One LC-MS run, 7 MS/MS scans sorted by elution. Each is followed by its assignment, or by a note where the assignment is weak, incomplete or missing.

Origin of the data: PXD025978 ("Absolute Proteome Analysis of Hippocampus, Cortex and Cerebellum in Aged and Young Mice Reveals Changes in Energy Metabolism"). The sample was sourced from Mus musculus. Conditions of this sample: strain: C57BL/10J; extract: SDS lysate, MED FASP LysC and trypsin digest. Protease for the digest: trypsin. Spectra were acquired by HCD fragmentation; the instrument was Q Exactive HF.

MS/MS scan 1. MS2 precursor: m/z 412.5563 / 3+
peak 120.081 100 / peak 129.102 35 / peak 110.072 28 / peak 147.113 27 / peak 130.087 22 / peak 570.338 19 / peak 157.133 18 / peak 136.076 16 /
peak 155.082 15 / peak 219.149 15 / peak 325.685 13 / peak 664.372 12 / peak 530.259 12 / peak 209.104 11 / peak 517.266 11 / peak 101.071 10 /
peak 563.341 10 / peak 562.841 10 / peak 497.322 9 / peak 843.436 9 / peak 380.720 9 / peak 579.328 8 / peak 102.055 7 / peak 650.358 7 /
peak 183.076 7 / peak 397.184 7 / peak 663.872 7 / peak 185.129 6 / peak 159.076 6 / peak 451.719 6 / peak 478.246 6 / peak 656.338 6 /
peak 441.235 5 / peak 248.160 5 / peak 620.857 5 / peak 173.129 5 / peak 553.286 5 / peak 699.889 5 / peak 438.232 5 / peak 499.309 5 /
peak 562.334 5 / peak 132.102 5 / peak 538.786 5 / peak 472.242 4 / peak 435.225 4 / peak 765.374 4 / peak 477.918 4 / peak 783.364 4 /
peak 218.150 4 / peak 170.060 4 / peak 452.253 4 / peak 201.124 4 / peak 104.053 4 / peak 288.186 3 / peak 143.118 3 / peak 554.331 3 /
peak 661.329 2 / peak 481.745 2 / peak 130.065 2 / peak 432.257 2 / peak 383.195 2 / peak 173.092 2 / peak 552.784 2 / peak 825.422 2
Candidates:
1. ALAHN(+0.98)GTPRNAI - tentative
Identified fragments: 132.102 = y1 | 570.338 = y5 | 843.436 = y8 | 185.129 = b2 | 517.266 = b10(2+) | 552.784 = b11(2+) | 825.422 = y8-H2O | 481.745 = y9-H2O(2+) | 157.133 = a2 | 110.072 = imm H

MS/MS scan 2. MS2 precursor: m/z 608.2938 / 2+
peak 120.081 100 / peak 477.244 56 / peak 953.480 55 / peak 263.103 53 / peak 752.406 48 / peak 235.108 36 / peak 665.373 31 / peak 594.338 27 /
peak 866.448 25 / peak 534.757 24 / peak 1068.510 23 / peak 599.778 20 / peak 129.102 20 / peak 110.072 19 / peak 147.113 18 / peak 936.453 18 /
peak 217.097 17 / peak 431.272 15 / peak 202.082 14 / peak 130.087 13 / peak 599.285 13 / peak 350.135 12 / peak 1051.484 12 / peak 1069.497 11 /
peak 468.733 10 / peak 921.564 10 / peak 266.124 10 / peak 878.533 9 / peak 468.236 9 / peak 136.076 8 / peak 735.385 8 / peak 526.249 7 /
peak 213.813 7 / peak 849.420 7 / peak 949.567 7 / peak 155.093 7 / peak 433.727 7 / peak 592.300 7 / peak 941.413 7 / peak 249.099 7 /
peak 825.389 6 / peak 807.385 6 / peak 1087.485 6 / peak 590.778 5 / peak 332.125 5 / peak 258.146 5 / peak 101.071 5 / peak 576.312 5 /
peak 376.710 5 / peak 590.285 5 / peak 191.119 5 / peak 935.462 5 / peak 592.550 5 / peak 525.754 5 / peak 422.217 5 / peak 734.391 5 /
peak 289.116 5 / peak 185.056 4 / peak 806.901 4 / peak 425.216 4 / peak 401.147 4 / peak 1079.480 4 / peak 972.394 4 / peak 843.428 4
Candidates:
1. FDSNSAYRQK - firm
Monoisotopic mass: 1214.5680 Da | Mass error: +4.1 ppm | Bonds covered: 9 of 9 | Residues the ladder does not order: none
Identified fragments: 147.113 = y1 | 431.272 = y3 | 594.338 = y4 | 665.373 = y5 | 752.406 = y6 | 376.710 = y6(2+) | 866.448 = y7 | 433.727 = y7(2+) | 953.480 = y8 | 477.244 = y8(2+) | 1068.510 = y9 | 534.757 = y9(2+) | 263.103 = b2 | 350.135 = b3 | 941.413 = b8 | 129.102 = y1-H2O | 130.087 = y1-NH3 | 258.146 = y2-NH3 | 734.391 = y6-H2O | 735.385 = y6-NH3 | 849.420 = y7-NH3 | 425.216 = y7-NH3(2+) | 935.462 = y8-H2O | 936.453 = y8-NH3 | 468.236 = y8-H2O(2+) | 468.733 = y8-NH3(2+) | 1051.484 = y9-NH3 | 525.754 = y9-H2O(2+) | 526.249 = y9-NH3(2+) | 332.125 = b3-H2O | 235.108 = a2 | 599.285 = precursor-H2O(2+) | 599.778 = precursor-NH3(2+) | 202.082 = internal SN | 289.116 = internal SNS | 101.071 = imm Q | 120.081 = imm F | 136.076 = imm Y

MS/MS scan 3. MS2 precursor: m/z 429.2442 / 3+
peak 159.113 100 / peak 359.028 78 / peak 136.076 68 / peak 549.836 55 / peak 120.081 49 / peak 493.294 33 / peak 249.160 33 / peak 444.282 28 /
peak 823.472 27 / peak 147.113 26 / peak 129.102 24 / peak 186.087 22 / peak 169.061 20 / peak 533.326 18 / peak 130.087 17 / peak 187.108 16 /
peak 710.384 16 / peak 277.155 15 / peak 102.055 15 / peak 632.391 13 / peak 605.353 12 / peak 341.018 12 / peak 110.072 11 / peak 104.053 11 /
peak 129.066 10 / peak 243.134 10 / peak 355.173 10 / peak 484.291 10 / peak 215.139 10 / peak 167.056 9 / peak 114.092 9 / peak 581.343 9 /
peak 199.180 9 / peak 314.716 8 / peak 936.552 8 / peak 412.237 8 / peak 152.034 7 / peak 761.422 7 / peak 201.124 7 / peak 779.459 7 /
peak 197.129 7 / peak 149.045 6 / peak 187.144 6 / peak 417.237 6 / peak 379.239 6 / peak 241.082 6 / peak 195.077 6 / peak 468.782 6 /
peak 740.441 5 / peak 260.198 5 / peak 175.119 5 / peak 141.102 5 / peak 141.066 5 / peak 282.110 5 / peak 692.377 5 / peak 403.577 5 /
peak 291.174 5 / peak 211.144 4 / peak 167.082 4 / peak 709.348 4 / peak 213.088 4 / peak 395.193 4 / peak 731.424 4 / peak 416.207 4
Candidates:
1. SVYLIEHPSLK - firm
Monoisotopic mass: 1284.7078 Da | Mass error: +2.3 ppm | Bonds covered: 8 of 10 | Residues the ladder does not order: S1-V2, P8-S9
Identified fragments: 147.113 = y1 | 260.198 = y2 | 444.282 = y4 | 581.343 = y5 | 291.174 = y5(2+) | 710.384 = y6 | 823.472 = y7 | 412.237 = y7(2+) | 936.552 = y8 | 468.782 = y8(2+) | 187.108 = b2 | 129.102 = y1-H2O | 130.087 = y1-NH3 | 692.377 = y6-H2O | 159.113 = a2 | 102.055 = imm E | 110.072 = imm H | 136.076 = imm Y

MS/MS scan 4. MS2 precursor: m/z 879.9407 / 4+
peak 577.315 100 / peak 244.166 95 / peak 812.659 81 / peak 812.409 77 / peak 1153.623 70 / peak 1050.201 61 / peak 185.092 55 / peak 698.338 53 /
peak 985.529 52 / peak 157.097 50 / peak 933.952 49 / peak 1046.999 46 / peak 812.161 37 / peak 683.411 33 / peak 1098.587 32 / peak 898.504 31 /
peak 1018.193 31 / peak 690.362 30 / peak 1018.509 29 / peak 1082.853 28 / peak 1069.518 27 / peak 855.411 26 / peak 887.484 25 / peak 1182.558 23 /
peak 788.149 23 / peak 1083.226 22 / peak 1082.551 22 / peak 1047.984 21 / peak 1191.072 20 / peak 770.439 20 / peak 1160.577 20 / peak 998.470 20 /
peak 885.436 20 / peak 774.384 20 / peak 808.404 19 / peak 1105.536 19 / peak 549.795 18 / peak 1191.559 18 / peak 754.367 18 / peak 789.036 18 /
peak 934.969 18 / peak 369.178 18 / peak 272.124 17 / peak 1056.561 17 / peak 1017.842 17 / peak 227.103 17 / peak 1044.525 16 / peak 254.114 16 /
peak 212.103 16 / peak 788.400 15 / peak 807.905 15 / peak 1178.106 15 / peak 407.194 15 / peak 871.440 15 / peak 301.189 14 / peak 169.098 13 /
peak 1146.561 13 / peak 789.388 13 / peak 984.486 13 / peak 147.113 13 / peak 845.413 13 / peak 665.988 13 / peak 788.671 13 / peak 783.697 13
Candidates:
1. SPSPPPDGSPAATPEIRVN(+0.98)HEPEPASGASPGATIPK - fair
Identified fragments: 147.113 = y1 | 244.166 = y2 | 683.411 = y7 | 770.439 = y8 | 898.504 = y10 | 985.529 = y11 | 1056.561 = y12 | 1153.623 = y13 | 577.315 = y13(2+) | 690.362 = y15(2+) | 1178.106 = y23(2+) | 1017.842 = y31(3+) | 1050.201 = y32(3+) | 1082.551 = y33(3+) | 812.161 = y33(4+) | 185.092 = b2 | 272.124 = b3 | 369.178 = b4 | 1069.518 = b21(2+) | 1182.558 = b23(2+) | 254.114 = b3-H2O | 157.097 = a2 | 169.098 = internal PA | 227.103 = internal PE | 407.194 = internal PPPD | 812.409 = y33(4+) M+1 | 812.659 = y33(4+) M+2

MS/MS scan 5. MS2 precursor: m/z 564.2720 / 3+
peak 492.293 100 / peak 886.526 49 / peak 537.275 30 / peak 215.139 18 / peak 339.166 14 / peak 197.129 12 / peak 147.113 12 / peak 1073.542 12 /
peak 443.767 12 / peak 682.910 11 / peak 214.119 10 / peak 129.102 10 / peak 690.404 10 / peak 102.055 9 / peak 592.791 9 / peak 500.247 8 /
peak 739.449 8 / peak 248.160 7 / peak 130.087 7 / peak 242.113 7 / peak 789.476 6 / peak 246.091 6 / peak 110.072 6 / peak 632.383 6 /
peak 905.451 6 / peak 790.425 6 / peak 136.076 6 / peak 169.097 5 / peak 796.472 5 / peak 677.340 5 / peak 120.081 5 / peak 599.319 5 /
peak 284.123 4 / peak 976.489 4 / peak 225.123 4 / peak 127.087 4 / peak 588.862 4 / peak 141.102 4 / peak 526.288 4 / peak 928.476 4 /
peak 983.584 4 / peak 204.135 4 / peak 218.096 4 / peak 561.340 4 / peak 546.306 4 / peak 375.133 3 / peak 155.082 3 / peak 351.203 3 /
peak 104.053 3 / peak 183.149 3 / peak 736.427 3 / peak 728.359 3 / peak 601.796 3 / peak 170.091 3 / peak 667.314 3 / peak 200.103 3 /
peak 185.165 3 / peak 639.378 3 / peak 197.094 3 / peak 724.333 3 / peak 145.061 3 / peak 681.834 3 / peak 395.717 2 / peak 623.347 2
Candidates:
1. ELNMEPADLMNREK via the M+1 peak - firm
Monoisotopic mass: 1688.7862 Da | Bonds covered: 10 of 13 | Residues the ladder does not order: E1-L2, N11-E13
Identified fragments: 147.113 = y1 | 546.306 = y4 | 677.340 = y5 | 790.425 = y6 | 395.717 = y6(2+) | 905.451 = y7 | 976.489 = y8 | 1073.542 = y9 | 537.275 = y9(2+) | 601.796 = y10(2+) | 667.314 = y11(2+) | 724.333 = y12(2+) | 129.102 = y1-H2O | 130.087 = y1-NH3 | 592.791 = y10-H2O(2+) | 225.123 = b2-H2O | 339.166 = b3-H2O | 102.055 = a1 | 215.139 = a2 | 284.123 = internal PAD | 375.133 = internal NME | 104.053 = imm M

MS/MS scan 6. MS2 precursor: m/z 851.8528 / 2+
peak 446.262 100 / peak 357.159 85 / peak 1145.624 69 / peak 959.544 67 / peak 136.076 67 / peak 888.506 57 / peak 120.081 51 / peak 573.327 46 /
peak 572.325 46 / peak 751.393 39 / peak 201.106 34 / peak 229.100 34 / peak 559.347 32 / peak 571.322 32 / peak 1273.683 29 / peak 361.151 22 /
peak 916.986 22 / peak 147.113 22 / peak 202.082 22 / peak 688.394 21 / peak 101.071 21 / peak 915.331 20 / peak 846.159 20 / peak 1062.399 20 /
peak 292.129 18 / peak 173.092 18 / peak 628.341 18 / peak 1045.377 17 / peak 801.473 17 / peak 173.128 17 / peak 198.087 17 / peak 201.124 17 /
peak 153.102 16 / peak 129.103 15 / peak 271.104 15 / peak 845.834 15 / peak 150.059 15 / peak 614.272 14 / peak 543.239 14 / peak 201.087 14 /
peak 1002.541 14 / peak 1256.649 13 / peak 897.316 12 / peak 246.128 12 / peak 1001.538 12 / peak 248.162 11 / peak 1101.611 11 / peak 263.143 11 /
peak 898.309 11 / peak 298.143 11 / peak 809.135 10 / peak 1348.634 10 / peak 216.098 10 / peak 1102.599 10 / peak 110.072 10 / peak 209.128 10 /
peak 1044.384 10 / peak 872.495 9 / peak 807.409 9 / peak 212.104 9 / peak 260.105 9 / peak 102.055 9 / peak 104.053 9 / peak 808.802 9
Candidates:
1. NPDEEDNTFYQSLM - good
Monoisotopic mass: 1701.6828 Da | Mass error: +4.8 ppm | Bonds covered: 5 of 13 | Residues the ladder does not order: N1-P2, D3-T8, Y10-S12
Identified fragments: 150.059 = y1 | 263.143 = y2 | 212.104 = b2 | 915.331 = b8 | 1062.399 = b9 | 897.316 = b8-H2O | 898.309 = b8-NH3 | 1044.384 = b9-H2O | 1045.377 = b9-NH3 | 101.071 = imm Q | 102.055 = imm E | 104.053 = imm M | 120.081 = imm F | 136.076 = imm Y

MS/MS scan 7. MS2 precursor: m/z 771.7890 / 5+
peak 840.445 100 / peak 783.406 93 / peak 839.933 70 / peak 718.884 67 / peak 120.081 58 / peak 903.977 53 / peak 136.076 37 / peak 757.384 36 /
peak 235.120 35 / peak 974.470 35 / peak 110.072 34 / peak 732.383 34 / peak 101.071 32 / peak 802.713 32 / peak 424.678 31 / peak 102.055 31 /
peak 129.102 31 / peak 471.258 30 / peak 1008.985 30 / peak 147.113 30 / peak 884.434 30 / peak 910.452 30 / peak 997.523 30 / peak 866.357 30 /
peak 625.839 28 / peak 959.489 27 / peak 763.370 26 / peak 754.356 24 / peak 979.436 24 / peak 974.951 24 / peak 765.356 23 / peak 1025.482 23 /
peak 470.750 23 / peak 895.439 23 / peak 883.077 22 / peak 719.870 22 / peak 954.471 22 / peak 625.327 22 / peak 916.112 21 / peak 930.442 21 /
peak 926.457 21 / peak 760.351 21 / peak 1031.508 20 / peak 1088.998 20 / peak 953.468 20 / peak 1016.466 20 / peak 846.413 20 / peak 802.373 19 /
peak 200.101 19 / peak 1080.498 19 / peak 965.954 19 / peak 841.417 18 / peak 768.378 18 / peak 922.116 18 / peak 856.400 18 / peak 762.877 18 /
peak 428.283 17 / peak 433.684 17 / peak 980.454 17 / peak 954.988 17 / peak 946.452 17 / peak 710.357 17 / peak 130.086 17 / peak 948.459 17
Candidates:
1. HPN(+0.98)GTQETILLNHTFNETQIEWFRAGSALNRMK - fair
Identified fragments: 147.113 = y1 | 625.839 = y11(2+) | 718.884 = y12(2+) | 783.406 = y13(2+) | 839.933 = y14(2+) | 903.977 = y15(2+) | 959.489 = y24(3+) | 235.120 = b2 | 866.357 = b8 | 433.684 = b8(2+) | 979.436 = b9 | 974.470 = b17(2+) | 1088.998 = b19(2+) | 129.102 = y1-H2O | 130.086 = y1-NH3 | 710.357 = y12-NH3(2+) | 424.678 = b8-H2O(2+) | 719.870 = b13-H2O(2+) | 965.954 = b17-NH3(2+) | 1016.466 = b18-NH3(2+) | 1080.498 = b19-NH3(2+) | 768.378 = precursor-NH3(5+) | 101.071 = imm Q | 102.055 = imm E | 110.072 = imm H | 120.081 = imm F